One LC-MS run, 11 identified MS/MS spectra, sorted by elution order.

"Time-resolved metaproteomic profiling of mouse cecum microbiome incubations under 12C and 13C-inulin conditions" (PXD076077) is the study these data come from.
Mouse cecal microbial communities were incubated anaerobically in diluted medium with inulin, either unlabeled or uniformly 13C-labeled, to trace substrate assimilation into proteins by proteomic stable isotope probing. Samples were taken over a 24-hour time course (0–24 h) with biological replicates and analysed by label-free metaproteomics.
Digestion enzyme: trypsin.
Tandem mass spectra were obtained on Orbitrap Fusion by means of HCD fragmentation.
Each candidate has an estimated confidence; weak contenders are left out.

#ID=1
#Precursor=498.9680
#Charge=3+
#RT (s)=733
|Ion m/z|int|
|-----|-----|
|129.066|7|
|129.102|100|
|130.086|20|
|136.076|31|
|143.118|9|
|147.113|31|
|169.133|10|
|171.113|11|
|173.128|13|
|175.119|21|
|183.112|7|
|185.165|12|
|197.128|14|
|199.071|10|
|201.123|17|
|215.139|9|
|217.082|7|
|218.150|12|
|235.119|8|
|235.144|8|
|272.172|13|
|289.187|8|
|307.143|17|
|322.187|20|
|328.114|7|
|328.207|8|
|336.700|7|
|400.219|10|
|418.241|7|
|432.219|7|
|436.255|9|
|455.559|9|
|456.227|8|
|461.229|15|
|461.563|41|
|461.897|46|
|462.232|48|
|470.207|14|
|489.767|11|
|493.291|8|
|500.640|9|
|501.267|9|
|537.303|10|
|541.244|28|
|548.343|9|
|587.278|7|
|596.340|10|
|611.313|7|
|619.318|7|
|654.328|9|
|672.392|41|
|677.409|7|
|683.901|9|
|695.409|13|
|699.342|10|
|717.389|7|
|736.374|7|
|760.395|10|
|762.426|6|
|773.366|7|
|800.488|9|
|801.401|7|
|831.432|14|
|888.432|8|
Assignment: KAEAPVVKPVETVK
How sure: high, 90%
Calculated mass: 1493.8817 Da | Precursor neutral mass: 1493.882 Da | Order not shown by the fragments: A2-A4, P5-V6, P9-V13
Assignments: y1-H2O 129.102; y6 672.392; y1 147.113; y1-NH3 130.086; b7 695.409; b4 400.219; b6 596.340; y7 800.488; y10++ 548.343; y13++ 683.901; precursor-NH3+++ 493.291; y6++ 336.700; b2-NH3 183.112

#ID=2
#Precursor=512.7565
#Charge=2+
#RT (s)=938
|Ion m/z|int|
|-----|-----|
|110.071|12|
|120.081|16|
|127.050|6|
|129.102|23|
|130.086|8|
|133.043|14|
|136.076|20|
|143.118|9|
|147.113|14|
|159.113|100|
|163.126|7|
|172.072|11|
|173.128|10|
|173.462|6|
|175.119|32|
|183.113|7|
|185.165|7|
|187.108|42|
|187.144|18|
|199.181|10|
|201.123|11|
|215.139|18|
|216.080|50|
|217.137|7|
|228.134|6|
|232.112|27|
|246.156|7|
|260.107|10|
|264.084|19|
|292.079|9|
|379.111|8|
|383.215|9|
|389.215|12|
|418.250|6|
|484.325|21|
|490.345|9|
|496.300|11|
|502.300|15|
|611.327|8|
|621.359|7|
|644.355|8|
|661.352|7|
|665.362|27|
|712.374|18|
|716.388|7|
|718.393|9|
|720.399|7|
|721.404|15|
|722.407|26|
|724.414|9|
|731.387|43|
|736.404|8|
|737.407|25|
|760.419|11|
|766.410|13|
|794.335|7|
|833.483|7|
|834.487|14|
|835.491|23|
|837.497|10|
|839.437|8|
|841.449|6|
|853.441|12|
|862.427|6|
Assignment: GNSTYLVDR
How sure: high, 90%
Calculated mass: 1023.4985 Da | Precursor neutral mass: 1023.498 Da | Order not shown by the fragments: G1-N2, V7-D8
Assignments: y1 175.119; y5 665.362; Imm-Y 136.076; y4 502.300; y6 766.410; y7 853.441; y3 389.215; b2 172.072
Apparently also in the isolation window: C[Carbamidomethyl]MSC[Carbamidomethyl]PIVR [z=2] - b2 292.079; b3 379.111; y4 484.325; y5 644.355; y6 731.387; y7 862.427

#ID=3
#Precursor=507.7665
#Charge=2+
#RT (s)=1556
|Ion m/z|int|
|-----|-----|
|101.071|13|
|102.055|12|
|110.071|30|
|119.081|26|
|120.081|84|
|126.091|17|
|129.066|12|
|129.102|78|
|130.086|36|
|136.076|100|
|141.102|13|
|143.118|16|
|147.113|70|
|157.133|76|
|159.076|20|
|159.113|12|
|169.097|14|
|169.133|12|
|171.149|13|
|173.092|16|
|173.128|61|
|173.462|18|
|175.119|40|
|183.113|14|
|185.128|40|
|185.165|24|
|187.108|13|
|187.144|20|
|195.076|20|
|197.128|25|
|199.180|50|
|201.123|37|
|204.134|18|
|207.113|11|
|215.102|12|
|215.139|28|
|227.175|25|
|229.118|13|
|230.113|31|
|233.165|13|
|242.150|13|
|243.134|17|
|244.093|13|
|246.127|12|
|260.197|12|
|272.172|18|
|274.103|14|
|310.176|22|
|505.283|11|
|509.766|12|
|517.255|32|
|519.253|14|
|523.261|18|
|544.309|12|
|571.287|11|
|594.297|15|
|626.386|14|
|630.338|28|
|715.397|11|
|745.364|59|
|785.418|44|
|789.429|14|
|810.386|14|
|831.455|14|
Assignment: TQTLNFYK
How sure: high, 95%
Calculated mass: 1013.5182 Da | Precursor neutral mass: 1013.518 Da | Order not shown by the fragments: T1-Q2, T3-L4, N5-F6
Assignments: Imm-Y 136.076; Imm-F 120.081; y1-H2O 129.102; y1 147.113; y6 785.418; y1-NH3 130.086; b2 230.113; y2 310.176; Imm-Q 101.071; y4 571.287

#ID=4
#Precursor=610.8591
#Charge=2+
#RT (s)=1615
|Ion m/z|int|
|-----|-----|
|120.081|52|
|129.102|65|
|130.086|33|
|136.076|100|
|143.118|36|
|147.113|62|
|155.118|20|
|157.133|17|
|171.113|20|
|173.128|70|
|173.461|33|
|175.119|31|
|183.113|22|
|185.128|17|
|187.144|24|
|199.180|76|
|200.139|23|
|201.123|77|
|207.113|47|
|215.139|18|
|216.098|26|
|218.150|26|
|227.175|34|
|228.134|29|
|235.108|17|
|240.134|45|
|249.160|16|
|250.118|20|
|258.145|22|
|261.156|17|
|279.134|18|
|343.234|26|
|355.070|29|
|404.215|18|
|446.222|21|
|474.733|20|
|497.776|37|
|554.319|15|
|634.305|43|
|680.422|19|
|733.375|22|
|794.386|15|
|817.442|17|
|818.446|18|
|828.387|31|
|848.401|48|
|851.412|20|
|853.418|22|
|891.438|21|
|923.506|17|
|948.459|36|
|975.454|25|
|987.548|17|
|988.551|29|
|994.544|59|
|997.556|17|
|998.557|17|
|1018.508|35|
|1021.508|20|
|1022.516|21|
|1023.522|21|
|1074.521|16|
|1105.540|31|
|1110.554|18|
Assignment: IIADQAHLLAR
How sure: high, 90%
Calculated mass: 1219.7037 Da | Precursor neutral mass: 1219.704 Da | Order not shown by the fragments: D4-Q5, A6-A10
Assignments: a2 199.180; y9 994.544; y9++ 497.776; b2 227.175; y1 175.119; y6 680.422; y8 923.506; y10++ 554.319

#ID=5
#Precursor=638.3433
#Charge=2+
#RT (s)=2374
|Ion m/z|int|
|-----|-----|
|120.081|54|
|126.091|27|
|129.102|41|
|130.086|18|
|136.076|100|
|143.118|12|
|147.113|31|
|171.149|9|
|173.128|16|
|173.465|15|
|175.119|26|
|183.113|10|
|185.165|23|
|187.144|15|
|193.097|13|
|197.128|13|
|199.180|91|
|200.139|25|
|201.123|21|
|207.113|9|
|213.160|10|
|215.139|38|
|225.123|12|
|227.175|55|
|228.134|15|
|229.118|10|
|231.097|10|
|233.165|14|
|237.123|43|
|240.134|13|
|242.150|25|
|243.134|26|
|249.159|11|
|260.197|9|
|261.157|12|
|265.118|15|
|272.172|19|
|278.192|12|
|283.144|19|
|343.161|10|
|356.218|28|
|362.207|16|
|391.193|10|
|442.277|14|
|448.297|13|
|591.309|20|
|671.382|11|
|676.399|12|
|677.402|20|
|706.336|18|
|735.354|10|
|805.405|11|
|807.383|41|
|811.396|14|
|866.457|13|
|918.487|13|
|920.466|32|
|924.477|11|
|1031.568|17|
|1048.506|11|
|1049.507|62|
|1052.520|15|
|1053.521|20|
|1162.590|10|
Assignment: ILELTDTVSER
How sure: very high, 99%
Calculated mass: 1274.6718 Da | Precursor neutral mass: 1274.672 Da | Order not shown by the fragments: T7-V8, S9-E10
Assignments: a2 199.180; y9 1049.507; b2 227.175; y7 807.383; y8 920.466; b3 356.218; y1 175.119; y5 591.309; y6 706.336; y10 1162.590; y3 391.193

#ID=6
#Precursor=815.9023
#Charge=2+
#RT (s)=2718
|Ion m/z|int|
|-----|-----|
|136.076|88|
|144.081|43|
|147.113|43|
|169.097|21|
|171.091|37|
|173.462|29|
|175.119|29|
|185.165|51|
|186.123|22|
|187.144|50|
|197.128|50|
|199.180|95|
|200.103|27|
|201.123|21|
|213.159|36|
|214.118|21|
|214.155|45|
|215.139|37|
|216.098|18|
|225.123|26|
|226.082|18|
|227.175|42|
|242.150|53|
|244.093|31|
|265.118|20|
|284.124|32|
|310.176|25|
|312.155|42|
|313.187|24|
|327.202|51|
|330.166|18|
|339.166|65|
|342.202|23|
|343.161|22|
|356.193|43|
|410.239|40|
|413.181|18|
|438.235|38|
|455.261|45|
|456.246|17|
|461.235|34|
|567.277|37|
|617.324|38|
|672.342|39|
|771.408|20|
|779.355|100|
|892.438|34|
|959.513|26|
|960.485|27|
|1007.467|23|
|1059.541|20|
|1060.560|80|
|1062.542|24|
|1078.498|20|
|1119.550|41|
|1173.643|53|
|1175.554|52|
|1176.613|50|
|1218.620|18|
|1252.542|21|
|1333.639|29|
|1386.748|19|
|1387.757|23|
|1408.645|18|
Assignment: LIDNPADLPDAGEYK
How sure: very high, 99%
Calculated mass: 1629.7886 Da | Precursor neutral mass: 1629.790 Da | Order not shown by the fragments: P9-D10, A11-E13
Assignments: y7 779.355; a2 199.180; Imm-Y 136.076; y11 1175.554; y1 147.113; b2 227.175; b4-H2O 438.235; y5 567.277; y8 892.438; int(PAD) 284.124; int(DAG) 244.093; y2 310.176; b3 342.202; y9 1007.467; int(IDN) 343.161; y10 1078.498; b4 456.246

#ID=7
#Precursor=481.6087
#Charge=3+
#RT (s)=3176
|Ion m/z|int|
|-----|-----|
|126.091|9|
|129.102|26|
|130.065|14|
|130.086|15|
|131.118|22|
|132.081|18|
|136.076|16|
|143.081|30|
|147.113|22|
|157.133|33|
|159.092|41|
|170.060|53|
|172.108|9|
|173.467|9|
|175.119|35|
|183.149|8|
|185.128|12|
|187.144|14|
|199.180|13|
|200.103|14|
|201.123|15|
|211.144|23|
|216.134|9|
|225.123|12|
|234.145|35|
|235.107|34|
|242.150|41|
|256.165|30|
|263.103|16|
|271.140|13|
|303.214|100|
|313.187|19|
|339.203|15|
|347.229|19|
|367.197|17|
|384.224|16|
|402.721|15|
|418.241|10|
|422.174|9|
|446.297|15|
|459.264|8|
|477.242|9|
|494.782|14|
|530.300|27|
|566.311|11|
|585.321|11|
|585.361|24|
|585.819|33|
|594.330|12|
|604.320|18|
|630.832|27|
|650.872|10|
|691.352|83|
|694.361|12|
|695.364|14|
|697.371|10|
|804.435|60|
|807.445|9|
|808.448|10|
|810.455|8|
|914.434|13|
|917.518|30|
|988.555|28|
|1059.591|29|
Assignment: AALQAALLSWDKR
How sure: very high, 99%
Calculated mass: 1441.8041 Da | Precursor neutral mass: 1441.804 Da | Order not shown by the fragments: none
Assignments: y2 303.214; y5 691.352; y6 804.435; int(LQ) 242.150; Imm-W 159.092; y1 175.119; int(AL-CO) 157.133; y10-NH3++ 585.819; b3 256.165; b2 143.081; y7 917.518; y9 1059.591; y8 988.555; y9++ 530.300; int(ALQ) 313.187; y4 604.320; b4-NH3 367.197; b4 384.224; int(LS) 201.123; y6++ 402.721; y8++ 494.782; int(QA) 200.103; int(QAA) 271.140; int(AL) 185.128; y10++ 594.330; y10-H2O++ 585.321; y3 418.241; y11++ 650.872; int(QA-CO) 172.108; y7++ 459.264

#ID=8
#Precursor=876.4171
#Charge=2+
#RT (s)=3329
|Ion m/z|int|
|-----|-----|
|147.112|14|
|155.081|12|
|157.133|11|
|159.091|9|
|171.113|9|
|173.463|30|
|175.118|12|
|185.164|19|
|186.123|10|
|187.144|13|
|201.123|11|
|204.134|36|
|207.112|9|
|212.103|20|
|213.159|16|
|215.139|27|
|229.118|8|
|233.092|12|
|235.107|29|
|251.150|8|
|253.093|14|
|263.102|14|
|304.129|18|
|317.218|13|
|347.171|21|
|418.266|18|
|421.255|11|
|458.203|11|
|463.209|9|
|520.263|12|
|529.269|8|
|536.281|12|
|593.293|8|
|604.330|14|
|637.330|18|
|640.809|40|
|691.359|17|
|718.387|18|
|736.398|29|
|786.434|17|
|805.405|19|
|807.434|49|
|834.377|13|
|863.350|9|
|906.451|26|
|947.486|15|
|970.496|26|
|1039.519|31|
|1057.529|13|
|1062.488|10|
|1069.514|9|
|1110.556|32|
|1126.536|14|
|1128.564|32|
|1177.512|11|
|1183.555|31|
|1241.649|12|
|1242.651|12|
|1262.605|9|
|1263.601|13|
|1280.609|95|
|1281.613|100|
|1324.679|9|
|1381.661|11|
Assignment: VLFSQDDIEEIC[Carbamidomethyl]QR
How sure: high, 90%
Calculated mass: 1750.8196 Da | Precursor neutral mass: 1750.820 Da | Order not shown by the fragments: V1-L2, F3-Q5, D7-I8, E9-I11, C12-Q13
Assignments: a2 185.164; b2 213.159; y6 834.377; y1 175.118; y9 1177.512; y8 1062.488; y3 463.209

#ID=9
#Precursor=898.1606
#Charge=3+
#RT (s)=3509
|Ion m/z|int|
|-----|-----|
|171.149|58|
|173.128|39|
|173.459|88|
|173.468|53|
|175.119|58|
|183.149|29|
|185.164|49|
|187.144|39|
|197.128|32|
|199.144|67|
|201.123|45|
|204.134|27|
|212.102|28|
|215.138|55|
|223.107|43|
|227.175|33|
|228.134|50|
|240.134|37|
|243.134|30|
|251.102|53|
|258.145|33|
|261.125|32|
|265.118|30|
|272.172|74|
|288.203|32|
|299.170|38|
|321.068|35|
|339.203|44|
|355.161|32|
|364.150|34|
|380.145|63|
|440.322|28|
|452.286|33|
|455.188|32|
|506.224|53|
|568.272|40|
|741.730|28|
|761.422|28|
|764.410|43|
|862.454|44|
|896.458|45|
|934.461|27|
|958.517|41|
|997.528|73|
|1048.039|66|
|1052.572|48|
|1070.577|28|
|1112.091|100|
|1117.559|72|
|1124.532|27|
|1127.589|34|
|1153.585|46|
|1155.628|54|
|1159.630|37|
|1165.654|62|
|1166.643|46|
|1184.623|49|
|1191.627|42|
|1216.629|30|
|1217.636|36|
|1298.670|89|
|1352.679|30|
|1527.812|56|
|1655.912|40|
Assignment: KVVISAPAGNDLPTIVYNVNHETLK
How sure: high, 90%
Calculated mass: 2691.4596 Da | Precursor neutral mass: 2691.460 Da | Order not shown by the fragments: K1-I4, S5-A6, P7-D11, P13-I15, Y17-K25
Assignments: y9 1117.559; y19++ 1048.039; b12 1165.654; y13 1527.812; b11 1052.572; y13++ 764.410; y10 13C 1217.636; y10 1216.629; b4 440.322

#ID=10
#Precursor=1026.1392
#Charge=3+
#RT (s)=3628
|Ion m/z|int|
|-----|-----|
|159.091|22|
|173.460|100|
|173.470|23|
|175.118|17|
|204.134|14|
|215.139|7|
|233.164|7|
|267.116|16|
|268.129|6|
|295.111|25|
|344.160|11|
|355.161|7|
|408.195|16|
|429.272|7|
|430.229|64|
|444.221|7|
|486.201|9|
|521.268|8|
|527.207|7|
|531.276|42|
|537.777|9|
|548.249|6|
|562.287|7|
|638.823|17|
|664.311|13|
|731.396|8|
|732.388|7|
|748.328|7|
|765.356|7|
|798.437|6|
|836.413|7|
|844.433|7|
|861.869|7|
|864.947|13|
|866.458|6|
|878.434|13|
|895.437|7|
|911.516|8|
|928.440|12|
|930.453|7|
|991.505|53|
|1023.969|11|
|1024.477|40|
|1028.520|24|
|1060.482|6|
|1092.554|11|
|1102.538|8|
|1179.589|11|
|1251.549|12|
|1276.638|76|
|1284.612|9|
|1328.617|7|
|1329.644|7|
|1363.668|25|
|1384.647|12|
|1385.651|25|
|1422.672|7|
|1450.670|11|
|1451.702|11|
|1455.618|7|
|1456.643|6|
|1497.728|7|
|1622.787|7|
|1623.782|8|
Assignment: MYIANATGC[Carbamidomethyl]SSIWGNSSPSTPYTVTPEGK
How sure: very high, 99%
Calculated mass: 3075.3954 Da | Precursor neutral mass: 3075.396 Da | Order not shown by the fragments: M1-Y2, A4-A6, G8-S16, P21-Y22, T23-V24, P26-E27, G28-K29
Assignments: y12 1276.638; y4 430.229; y9 991.505; y5 531.276; b2 295.111; y13 1363.668; Imm-W 159.091; y12++ 638.823; a2 267.116; b3 408.195; y2 204.134; b6 664.311; b12-H2O 1251.549; y11 1179.589; y10 1092.554; y10-H2O++ 537.777; y7 731.396; b7 765.356; int(PYTVT) 562.287; b7-NH3 748.328; int(SIWG) 444.221

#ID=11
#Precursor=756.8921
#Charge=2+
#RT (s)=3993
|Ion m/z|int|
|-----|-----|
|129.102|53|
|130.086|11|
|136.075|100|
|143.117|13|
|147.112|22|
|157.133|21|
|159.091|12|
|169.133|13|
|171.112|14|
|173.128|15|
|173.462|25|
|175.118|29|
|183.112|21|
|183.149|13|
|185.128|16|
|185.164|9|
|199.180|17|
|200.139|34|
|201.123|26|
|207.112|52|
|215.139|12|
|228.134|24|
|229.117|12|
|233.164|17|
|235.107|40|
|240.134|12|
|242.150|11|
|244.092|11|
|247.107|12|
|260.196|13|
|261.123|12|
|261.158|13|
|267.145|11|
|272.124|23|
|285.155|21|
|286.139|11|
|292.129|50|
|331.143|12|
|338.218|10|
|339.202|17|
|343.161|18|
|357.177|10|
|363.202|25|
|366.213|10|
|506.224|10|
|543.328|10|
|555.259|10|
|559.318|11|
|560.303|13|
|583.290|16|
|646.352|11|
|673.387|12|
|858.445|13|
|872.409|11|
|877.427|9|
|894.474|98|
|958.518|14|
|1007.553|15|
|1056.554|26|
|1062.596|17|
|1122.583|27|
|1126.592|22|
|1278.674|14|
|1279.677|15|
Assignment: YAGVDIPTLC[Carbamidomethyl]YLK
How sure: very high, 99%
Calculated mass: 1511.7694 Da | Precursor neutral mass: 1511.770 Da | Order not shown by the fragments: Y1-A2, P7-L9, C10-Y11
Assignments: Imm-Y 136.075; y7 894.474; y1-H2O 129.102; a2 207.112; b3 292.129; b2 235.107; y9 1122.583; int(AGV) 228.134; int(GVD) 272.124; y1 147.112; int(AGVD) 343.161; y4 583.290; y11 13C 1279.677; y8 1007.553; y11 1278.674; y2 260.196; y1-NH3 130.086; b5 506.224